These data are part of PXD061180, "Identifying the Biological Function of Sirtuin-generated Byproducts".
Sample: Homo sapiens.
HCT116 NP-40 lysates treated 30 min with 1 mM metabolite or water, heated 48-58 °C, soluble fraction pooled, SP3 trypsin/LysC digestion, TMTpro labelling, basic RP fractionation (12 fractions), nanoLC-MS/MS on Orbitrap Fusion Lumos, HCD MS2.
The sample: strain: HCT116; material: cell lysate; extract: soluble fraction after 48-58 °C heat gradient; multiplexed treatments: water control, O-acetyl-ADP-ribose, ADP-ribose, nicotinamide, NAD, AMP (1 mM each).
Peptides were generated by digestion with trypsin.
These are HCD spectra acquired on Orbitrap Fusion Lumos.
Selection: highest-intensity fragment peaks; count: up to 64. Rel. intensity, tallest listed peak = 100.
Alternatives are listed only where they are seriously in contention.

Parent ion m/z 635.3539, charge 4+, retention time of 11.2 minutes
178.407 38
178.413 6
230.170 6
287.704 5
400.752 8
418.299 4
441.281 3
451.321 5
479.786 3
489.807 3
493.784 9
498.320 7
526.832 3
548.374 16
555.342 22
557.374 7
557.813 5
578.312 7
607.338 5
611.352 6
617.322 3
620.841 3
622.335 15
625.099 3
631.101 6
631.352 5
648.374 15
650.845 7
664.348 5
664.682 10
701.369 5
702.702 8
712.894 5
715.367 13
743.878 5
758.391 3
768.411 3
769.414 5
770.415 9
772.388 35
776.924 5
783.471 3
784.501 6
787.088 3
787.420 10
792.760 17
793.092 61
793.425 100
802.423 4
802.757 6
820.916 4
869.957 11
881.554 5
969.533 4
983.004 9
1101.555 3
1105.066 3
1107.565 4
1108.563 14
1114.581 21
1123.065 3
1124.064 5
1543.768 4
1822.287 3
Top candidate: (tmtpro)-LRPEGEQEGEGGPPPRPK(tmtpro) 99%
PTMs: a TMTpro tag on the N-terminus and a TMTpro tag on K18; Chemical formula: C98[13C]14H182N28[15N]4O34; Mass error: +0.7 ppm; Explained intensity: 43%; Cleavages seen: 13 of 17; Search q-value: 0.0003; Source protein: Zinc finger protein 579 (ZNF579, Q8NAF0); Observed mass: 2537.386 Da; Cleavage: one end was not made by the enzyme; Order not fixed by the main ion series: P3-E4, G5-E6, P14-R16
Assignments: 451.32 y_1; 548.37 y_2; 498.32 y_6^2+; 526.83 y_7^2+; 555.34 y_8^2+; 648.37 y_10^2+; 712.89 y_11^2+; 776.92 y_12^2+; 869.96 y_14^2+; 983.00 y_16^2+; 418.30 b_1; 287.70 b_2^2+; 400.75 b_4^2+; 493.78 b_6^2+; 557.81 b_7^2+; 622.34 b_8^2+; 650.85 b_9^2+; 715.37 b_10^2+; 743.88 b_11^2+; 1543.77 b_12; 772.39 b_12^2+; 820.92 b_13^2+; 664.35 b_16^3+; 784.50 y_4-17; 881.55 y_5-17; 441.28 y_5-17^2+; 489.81 y_6-17^2+; 611.35 y_9-17^2+; 768.41 y_12-17^2+; 557.37 b_2-17; 783.47 b_4-17; 969.53 b_6-17; 631.10 precursor-17^4+; 631.35 precursor-17^4+ iso1; 664.68 b_16^3+ iso1